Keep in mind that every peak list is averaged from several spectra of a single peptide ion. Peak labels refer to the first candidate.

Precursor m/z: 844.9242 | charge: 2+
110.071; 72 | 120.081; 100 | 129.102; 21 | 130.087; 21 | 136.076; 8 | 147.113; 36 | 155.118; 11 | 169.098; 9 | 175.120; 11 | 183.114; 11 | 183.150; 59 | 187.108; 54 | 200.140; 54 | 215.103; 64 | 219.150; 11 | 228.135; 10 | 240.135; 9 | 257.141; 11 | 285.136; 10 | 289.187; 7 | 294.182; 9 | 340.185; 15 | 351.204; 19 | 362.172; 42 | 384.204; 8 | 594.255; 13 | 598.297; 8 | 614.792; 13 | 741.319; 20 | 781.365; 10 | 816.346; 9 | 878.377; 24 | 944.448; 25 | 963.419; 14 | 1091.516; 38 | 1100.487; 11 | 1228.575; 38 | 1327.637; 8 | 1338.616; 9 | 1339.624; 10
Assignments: 129.102 (y1-H2O), 130.087 (y1-NH3), 147.113 (y1), 200.140 (a2), 228.135 (b2), 289.187 (y3)
Best match: NLPIETN[+0.9840]IM[+15.9949]DLEAAK, probability 45%; else N[+0.9840]LPIETNIM[+15.9949]DLEAAK, probability 10%; else other, probability 45%
Positional isomers that this scan does not fully resolve.

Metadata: The analysed material came from Escherichia coli. Fragmented using HCD.